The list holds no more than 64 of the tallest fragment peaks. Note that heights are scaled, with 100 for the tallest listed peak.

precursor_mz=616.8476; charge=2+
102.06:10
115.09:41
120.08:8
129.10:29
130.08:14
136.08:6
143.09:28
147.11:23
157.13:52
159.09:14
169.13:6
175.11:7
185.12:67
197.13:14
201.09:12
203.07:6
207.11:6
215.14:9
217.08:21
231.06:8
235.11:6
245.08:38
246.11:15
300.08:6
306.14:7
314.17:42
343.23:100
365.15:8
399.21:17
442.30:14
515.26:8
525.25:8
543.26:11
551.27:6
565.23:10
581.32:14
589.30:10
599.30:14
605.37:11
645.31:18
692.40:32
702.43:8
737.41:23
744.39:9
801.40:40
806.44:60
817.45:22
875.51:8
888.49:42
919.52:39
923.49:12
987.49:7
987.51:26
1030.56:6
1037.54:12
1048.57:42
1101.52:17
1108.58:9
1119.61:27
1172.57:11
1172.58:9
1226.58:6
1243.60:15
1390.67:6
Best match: LAELNSYVPVK (confidence 99%)
Error: -0.5 ppm; Intensity explained: 50%; Bonds covered: 10 of 10; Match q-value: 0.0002; Measured neutral mass: 1231.681 Da
What each peak is:
147.11  y1
343.23  y3
442.30  y4
605.37  y5
692.40  y6
806.44  y7
919.52  y8
1048.57  y9
1119.61  y10
185.12  b2
314.17  b3
987.51  b9
129.10  y1-H2O
1030.56  y9-H2O
157.13  a2
169.13  int(VP-CO)
197.13  int(VP)
365.15  int(NSY)
102.06  Imm-E
136.08  Imm-Y

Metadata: The proteins underwent trypsin digestion.